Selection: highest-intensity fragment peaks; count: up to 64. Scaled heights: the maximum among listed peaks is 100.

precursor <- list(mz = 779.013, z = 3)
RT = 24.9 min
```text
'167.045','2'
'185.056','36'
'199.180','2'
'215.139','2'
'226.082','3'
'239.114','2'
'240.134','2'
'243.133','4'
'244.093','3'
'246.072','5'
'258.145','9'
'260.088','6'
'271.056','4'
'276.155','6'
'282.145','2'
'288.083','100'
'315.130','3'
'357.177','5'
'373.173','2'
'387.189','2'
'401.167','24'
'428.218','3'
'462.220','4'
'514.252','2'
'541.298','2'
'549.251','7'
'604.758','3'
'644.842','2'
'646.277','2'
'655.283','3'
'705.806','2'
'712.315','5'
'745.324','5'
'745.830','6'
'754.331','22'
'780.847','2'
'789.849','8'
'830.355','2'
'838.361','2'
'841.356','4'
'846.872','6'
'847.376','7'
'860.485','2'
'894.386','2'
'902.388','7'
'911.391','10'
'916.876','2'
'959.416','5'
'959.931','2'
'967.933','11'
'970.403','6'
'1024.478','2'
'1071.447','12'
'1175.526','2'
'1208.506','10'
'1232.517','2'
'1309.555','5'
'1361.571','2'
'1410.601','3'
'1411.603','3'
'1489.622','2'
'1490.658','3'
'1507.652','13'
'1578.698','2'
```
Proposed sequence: (cam)-DDIIENAPTTHTEEYSGEEK
Confidence: tentative, 60%
Close rivals: DD(cam)IIENAPTTHTEEYSGEEK [speculative, 5%]; D(cam)DIIENAPTTHTEEYSGEEK [speculative, 5%]
Localization is not certain.
Observed mass: 2334.017 Da
What each peak is, taking the likeliest candidate: internal IE-CO = 215.139, internal EN-H2O = 226.082, internal TH = 239.114, internal IE = 243.133, internal EN = 244.093, y(2)-H2O = 258.145, a(2) = 260.088, y(2) = 276.155, b(2) = 288.083, internal ENA = 315.130, internal IEN = 357.177, a(3) = 373.173, y(3)-H2O = 387.189, b(3) = 401.167, internal IENA = 428.218, y(4) = 462.220, b(4) = 514.252, y(5) = 549.251, y(10)++ = 604.758, y(11)-H2O++ = 646.277, y(11)++ = 655.283, y(12)++ = 705.806, y(6) = 712.315, y(13)-H2O++ = 745.324, y(13)-H2O++ isotope = 745.830, y(13)++ = 754.331, y(14)-H2O++ = 780.847, y(14)++ = 789.849, y(15)-NH3++ = 838.361, y(7) = 841.356, y(15)++ = 846.872, y(15)++ isotope = 847.376, y(16)-H2O++ = 902.388, y(16)++ = 911.391, y(17)-NH3++ = 959.416, y(17)++ = 967.933, y(8) = 970.403, y(18)++ = 1024.478, y(9) = 1071.447, y(10) = 1208.506, y(11) = 1309.555, y(12) = 1410.601, y(12) isotope = 1411.603, y(13) = 1507.652, y(14) = 1578.698

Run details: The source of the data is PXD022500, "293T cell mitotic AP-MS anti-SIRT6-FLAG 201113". Species: Homo sapiens. Recorded for this sample: strain: HEK293T; material: cells; treatment: paclitaxel (mitotic arrest); time: mitosis; medium: DMEM with 10% fetal bovine serum; extract: anti-FLAG immunoprecipitation, in-gel digest. The peptides result from digestion with trypsin. Data were collected with HCD fragmentation on Q Exactive HF.